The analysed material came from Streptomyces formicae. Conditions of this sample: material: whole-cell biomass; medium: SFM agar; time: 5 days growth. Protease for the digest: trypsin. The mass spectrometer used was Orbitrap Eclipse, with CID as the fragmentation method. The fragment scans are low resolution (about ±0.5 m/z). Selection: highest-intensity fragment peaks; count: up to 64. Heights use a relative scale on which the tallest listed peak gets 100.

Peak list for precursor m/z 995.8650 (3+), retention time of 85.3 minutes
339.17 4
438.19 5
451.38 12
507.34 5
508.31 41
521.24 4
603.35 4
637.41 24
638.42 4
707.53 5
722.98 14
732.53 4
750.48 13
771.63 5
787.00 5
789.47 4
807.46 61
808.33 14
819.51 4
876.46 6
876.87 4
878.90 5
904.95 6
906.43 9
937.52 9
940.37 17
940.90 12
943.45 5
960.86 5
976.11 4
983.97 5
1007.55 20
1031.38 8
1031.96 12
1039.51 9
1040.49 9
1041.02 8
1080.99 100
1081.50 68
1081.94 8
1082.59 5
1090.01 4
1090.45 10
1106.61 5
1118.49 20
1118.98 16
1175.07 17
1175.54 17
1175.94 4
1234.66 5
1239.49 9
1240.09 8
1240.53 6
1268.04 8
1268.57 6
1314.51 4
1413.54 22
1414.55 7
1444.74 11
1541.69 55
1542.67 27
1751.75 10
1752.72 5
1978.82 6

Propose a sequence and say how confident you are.
(tmtpro)-LGQESGYC(cam)DVQPIGAVTVGLEGK(tmtpro) (firm, 99%)

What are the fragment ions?
451.38  y1
508.31  y2
603.35  b3
637.41  y3
638.42  y3 isotope
722.98  y12²⁺
750.48  y4
771.63  b11²⁺
787.00  y13²⁺
789.47  y5-H2O
807.46  y5
808.33  y5 isotope
819.51  b5
904.95  b14²⁺
906.43  y6
940.37  b15²⁺
1007.55  y7
1031.96  b17-H2O²⁺ or b17-NH3²⁺
1039.51  b7
1040.49  b17²⁺
1080.99  b18-H2O²⁺
1090.45  b18²⁺
1106.61  y8
1118.49  b19²⁺
1175.07  b20²⁺
1234.66  y10
1239.49  b21²⁺
1268.04  b22²⁺
1314.51  b9
1413.54  b10
1414.55  b10 isotope
1444.74  y12
1541.69  b11
1542.67  b11 isotope
1751.75  b13
1752.72  b13 isotope
1978.82  b16

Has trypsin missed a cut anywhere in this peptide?
Count: 0.

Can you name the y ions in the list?
y1, y2, y3, y4, y5, y6, y7, y8, y10, y12 and y13.

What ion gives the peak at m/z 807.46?
You are looking at y5 at m/z 807.46, which corresponds to the last 5 residues (GLEGK), charge 1+.

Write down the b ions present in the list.
b3, b5, b7, b9, b10, b11, b13, b14, b15, b16, b17, b18, b19, b20, b21 and b22.